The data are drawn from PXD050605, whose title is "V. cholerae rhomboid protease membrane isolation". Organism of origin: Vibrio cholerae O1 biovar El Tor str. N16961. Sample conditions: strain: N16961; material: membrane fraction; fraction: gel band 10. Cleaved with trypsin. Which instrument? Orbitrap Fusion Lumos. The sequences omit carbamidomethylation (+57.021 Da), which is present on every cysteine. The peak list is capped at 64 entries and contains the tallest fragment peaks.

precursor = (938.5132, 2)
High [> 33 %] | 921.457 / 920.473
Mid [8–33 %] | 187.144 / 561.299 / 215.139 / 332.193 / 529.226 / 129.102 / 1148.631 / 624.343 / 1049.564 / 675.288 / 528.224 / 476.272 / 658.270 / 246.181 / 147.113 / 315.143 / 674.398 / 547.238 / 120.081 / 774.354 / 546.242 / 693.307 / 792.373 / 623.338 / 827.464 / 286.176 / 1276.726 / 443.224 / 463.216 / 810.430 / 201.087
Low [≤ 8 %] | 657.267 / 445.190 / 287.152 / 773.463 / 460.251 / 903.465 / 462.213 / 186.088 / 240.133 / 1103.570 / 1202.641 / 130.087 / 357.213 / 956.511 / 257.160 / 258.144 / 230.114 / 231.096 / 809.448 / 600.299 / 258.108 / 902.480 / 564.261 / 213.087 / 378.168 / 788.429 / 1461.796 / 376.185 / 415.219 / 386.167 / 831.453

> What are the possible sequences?
TLAEGQKVEFVITQGQK (confident)

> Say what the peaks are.
* 120.081 = immonium F
* 129.102 = y1-18
* 130.087 = y1-17
* 147.113 = y1
* 187.144 = a2
* 215.139 = b2
* 257.160 = y2-18
* 258.108 = internal AEG
* 258.144 = y2-17
* 286.176 = b3
* 332.193 = y3
* 357.213 = internal KVE
* 376.185 = internal VEF
* 386.167 = internal AEGQ
* 415.219 = b4
* 443.224 = y4-17
* 460.251 = y4
* 561.299 = y5
* 600.299 = b6
* 809.448 = b8-18
* 810.430 = b8-17
* 827.464 = b8
* 831.453 = y15(2+)
* 956.511 = b9
* 1049.564 = y9
* 1103.570 = b10
* 1148.631 = y10
* 1202.641 = b11
* 1276.726 = y11
* 1461.796 = y13

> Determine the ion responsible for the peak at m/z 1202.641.
m/z 1202.641, ion b11, the first 11 residues (TLAEGQKVEFV), charge 1+.

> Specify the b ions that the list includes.
b2, b3, b4, b6, b8, b9, b10 and b11.